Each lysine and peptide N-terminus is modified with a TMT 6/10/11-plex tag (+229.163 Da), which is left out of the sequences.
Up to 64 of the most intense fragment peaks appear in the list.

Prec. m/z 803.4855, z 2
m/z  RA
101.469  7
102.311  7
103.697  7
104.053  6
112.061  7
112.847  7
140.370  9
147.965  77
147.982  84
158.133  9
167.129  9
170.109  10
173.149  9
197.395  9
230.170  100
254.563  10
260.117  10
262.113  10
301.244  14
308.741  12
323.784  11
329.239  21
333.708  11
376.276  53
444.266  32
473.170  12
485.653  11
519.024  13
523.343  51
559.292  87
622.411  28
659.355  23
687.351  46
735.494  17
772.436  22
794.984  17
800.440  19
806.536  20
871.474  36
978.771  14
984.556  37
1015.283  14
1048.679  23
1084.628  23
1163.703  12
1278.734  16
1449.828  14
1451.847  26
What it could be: {"VDDQIAIVFK": "very high, 99%"}
PTMs: only the fixed ones
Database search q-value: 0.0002
Protein match: Serine/threonine-protein phosphatase 2A activator (PTPA, A0A8C0S374)
Position in protein: 174-183
Measured neutral mass: 1604.956 Da
Residues whose order the peaks leave open: none
Labelled peaks: 376.276 -> y1, 523.343 -> y2, 622.411 -> y3, 735.494 -> y4, 806.536 -> y5, 329.239 -> b1, 444.266 -> b2, 559.292 -> b3, 687.351 -> b4, 800.440 -> b5, 871.474 -> b6, 984.556 -> b7, 301.244 -> a1, 659.355 -> a4, 772.436 -> a5, 230.170 -> cleaved tag

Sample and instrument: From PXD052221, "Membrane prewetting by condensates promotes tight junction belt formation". In terms of species, the sample is from Canis lupus familiaris. Sample conditions: strain: MDCK-II. Digest: trypsin. The instrument was Orbitrap Fusion Lumos.